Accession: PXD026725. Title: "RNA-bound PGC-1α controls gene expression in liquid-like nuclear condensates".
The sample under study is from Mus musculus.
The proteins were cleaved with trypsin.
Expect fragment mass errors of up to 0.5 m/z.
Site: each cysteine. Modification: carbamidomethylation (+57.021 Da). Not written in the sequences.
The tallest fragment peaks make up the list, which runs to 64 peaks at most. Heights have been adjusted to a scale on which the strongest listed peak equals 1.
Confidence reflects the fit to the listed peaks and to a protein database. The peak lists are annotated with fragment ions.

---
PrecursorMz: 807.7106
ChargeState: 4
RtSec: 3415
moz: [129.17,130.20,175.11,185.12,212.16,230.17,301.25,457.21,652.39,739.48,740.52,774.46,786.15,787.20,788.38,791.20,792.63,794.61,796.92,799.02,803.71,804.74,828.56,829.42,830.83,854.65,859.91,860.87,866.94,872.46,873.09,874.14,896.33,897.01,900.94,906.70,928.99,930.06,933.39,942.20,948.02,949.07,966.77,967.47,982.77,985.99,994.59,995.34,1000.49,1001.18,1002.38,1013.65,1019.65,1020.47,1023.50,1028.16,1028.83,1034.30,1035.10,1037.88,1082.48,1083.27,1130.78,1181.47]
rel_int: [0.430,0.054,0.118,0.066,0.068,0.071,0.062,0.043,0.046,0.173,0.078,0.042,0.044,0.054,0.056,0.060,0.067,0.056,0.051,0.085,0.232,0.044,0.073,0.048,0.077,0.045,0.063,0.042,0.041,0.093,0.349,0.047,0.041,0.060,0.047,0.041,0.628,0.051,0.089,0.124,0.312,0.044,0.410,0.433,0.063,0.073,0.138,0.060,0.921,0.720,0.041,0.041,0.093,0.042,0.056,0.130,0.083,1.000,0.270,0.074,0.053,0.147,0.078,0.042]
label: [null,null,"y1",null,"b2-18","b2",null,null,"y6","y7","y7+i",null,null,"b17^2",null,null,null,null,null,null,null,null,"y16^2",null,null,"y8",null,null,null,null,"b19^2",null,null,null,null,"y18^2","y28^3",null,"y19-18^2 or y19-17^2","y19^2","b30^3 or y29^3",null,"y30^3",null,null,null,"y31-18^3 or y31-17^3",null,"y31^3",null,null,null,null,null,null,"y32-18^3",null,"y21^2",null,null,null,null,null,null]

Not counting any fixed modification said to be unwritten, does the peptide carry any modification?
No modifications to list.

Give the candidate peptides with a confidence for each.
1) KTTGGPAPVVRPAIAGVATTTSLRADSPPAVIR, probability 0.99

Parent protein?
Nascent polypeptide-associated complex subunit alpha, muscle-specific form (Naca, P70670), residues 539 to 571.

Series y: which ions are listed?
y1, y6, y7, y8, y16, y18, y19, y21, y28, y30 and y31.